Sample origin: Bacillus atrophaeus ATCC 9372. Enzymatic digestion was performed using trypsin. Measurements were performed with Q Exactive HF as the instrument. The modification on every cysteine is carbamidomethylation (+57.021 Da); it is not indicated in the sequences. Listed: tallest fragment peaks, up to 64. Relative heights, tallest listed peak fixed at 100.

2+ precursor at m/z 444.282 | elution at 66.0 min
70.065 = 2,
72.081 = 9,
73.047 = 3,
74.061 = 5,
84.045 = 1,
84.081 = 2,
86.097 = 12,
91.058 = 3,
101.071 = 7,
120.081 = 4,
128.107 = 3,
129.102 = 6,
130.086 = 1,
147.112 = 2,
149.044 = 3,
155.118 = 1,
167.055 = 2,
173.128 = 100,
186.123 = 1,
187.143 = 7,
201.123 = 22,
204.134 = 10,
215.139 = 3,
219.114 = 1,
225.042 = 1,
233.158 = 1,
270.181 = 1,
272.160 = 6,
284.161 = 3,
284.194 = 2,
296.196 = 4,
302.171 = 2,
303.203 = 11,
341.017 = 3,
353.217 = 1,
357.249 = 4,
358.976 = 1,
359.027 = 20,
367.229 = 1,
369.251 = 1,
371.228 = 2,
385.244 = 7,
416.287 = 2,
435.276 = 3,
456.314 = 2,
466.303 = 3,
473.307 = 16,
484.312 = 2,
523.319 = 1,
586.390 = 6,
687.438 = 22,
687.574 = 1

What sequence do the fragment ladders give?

Precursor at m/z 444.282 and 2+, hence neutral mass 886.549 Da.

Beginning at water plus a proton (19.018), read the y ions from the C-terminus:
y1 147.112: +128.094 = K
y2 204.134: +57.022 = G
y3 303.203: +99.069 = V
y4 416.287: +113.084 = L/I
y5 473.307: +57.020 = G
y6 586.390: +113.083 = L/I
y7 687.438: +101.048 = T
End of the y ladder to MH+: 200.12 = a gap that fits L/I + S, or T + V (order open)

Stepping through the b ions from the N-terminus, beginning from a proton (1.007):
b2 201.123: +200.116 = a gap that fits L/I + S, or T + V (order open)
b3 302.171: +101.048 = T

What the steps support is {200.116}TLGLVGK; they leave the rest open. Mass does not tell L from I, so L stands for either.

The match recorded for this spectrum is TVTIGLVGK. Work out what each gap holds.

200.116: TV, 200.116 by calculation
The peptide's calculated mass is 886.549 Da.

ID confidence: firm, 99%
Peak assignments: 72.081 -> V immonium, 74.061 -> a(1), 84.081 -> K-NH3 immonium, 86.097 -> L/I immonium, 129.102 -> y(1)-H2O, 130.086 -> y(1)-NH3, 147.112 -> y(1), 173.128 -> a(2), 186.123 -> y(2)-H2O, 187.143 -> internal TI-CO, 201.123 -> b(2), 204.134 -> y(2), 215.139 -> internal TI, 270.181 -> internal GLV, 272.160 -> internal TIG, 284.161 -> b(3)-H2O, 284.194 -> internal IGL, 302.171 -> b(3), 303.203 -> y(3), 371.228 -> internal VTIG, 385.244 -> y(8)-NH3^2, 416.287 -> y(4), 435.276 -> precursor-H2O^2, 473.307 -> y(5), 586.390 -> y(6), 687.438 -> y(7)